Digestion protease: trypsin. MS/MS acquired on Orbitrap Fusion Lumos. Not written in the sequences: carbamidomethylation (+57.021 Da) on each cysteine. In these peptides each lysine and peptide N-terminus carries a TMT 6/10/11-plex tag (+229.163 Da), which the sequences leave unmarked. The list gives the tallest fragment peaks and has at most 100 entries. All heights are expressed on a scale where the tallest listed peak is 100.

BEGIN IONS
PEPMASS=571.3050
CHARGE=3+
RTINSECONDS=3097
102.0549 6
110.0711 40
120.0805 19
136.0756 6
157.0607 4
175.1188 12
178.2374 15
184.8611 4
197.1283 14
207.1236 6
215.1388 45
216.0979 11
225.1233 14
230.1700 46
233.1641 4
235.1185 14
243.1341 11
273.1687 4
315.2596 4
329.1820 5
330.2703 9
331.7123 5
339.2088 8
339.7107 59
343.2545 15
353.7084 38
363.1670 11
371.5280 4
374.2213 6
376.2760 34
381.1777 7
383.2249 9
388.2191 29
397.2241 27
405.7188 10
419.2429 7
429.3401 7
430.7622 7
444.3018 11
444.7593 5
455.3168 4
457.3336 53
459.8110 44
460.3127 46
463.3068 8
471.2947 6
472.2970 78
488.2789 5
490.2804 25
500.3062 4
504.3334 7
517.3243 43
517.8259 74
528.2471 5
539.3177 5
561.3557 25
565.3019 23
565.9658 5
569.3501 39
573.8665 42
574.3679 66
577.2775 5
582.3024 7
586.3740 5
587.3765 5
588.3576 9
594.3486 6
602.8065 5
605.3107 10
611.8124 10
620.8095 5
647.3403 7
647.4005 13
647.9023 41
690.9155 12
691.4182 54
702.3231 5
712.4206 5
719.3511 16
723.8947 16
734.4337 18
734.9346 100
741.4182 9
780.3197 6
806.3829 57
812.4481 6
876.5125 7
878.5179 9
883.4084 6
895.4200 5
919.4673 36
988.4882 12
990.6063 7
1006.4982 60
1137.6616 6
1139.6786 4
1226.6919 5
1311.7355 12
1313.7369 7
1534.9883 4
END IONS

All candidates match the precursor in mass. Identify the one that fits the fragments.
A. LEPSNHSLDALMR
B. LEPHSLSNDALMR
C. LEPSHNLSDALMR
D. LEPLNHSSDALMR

Result: B, LEPHSLSNDALMR.

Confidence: high, 99%
Interpreted peaks: 472.2970: b2, 1006.4982: y9, 806.3829: y7, 230.1700: cleaved tag, 110.0711: imm(H), 569.3501: b3, 353.7084: b4^2, 919.4673: y8, 388.2191: b5-18^2, 397.2241: b5^2, 490.2804: y4, 565.3019: precursor-18^3, 719.3511: y6, 343.2545: b1, 175.1188: y1, 988.4882: y9-18, 444.3018: a2, 611.8124: b9^2, 605.3107: y5, 419.2429: y3, 647.3403: b10^2, 102.0549: imm(E), 602.8065: b9-18^2, 620.8095: y11^2, 488.2789: b7-18^2, 444.7593: b6-18^2, 702.3231: y6-17, 315.2596: a1